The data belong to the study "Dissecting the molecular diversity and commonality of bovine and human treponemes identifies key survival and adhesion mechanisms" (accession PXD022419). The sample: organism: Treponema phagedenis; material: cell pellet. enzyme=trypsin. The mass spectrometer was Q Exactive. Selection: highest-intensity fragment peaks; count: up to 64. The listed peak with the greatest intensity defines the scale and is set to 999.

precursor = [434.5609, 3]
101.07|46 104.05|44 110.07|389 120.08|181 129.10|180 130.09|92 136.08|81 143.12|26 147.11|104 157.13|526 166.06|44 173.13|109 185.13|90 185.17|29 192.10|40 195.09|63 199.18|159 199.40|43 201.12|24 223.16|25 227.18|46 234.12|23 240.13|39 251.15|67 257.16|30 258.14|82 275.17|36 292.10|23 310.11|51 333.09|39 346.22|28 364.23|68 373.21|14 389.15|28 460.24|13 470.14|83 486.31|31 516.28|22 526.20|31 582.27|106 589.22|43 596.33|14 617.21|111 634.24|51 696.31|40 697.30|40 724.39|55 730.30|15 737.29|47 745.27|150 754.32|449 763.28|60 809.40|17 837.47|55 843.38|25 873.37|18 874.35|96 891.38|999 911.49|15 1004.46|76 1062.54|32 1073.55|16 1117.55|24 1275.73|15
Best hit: ALLIHGDC[Carbamidomethyl]FQK
Probability: 99%
Formula: C58H92N16O16S
Calculated mass: 1300.6598 Da
Intensity explained: 75%
Cleavages seen: 8 of 10
From protein: Methyltransferase (FUT82_07570, A0A0B7H050)
Residues: 10-20
Measured neutral mass: 1300.661 Da
Peaks accounted for:
101.07	immonium Q
110.07	immonium H
120.08	immonium F
129.10	y1-H2O+
130.09	y1-NH3+
147.11	y1+
157.13	a2+
185.13	b2+
195.09	internal HG
199.18	internal LL-CO
223.16	internal IH-CO
227.18	internal LL
251.15	internal IH
257.16	y2-H2O+
258.14	y2-NH3+
275.17	y2+
310.11	internal HGD
333.09	internal GDC[Carbamidomethyl]
364.23	internal LIH
470.14	internal HGDC[Carbamidomethyl]
582.27	y4+
697.30	y5+
737.29	y6-NH3+
754.32	y6+
873.37	y7-H2O+
874.35	y7-NH3+
891.38	y7+
1004.46	y8+
1117.55	y9+